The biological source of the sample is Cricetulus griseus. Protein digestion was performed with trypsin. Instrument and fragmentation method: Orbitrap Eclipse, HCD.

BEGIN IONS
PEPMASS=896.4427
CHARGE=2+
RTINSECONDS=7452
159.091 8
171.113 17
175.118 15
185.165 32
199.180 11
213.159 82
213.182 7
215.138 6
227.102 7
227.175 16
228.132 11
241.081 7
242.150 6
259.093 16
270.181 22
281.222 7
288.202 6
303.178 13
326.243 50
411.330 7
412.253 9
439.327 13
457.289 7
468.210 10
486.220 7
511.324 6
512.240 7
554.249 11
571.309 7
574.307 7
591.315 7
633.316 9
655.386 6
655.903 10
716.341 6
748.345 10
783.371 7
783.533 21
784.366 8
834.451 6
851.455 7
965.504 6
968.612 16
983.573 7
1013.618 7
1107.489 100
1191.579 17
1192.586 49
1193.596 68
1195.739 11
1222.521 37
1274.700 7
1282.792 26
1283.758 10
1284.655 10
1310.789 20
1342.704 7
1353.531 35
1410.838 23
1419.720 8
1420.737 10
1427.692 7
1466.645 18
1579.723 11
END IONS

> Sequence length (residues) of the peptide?
A total of 15 residues.

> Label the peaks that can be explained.
y1 at 175.118 | y5 at 633.316 | y6 at 748.345 | y9 at 1107.489 | y9²⁺ at 554.249 | y10 at 1222.521 | y12 at 1466.645 | y13 at 1579.723 | b2 at 213.159 | b3 at 326.243 | b4 at 439.327 | a2 at 185.165 | a4 at 411.330

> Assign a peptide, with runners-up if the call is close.
IVIIMDPFDDDLTER [99%]
Likely co-fragmented peptide: VAVLGASGGIGQPLSLLLK (2+, m/z 897.05): b2 at 171.113 | b3 at 270.181 | b6 at 511.324 | y7 at 783.533 | y9 at 968.612 | y12 at 1195.739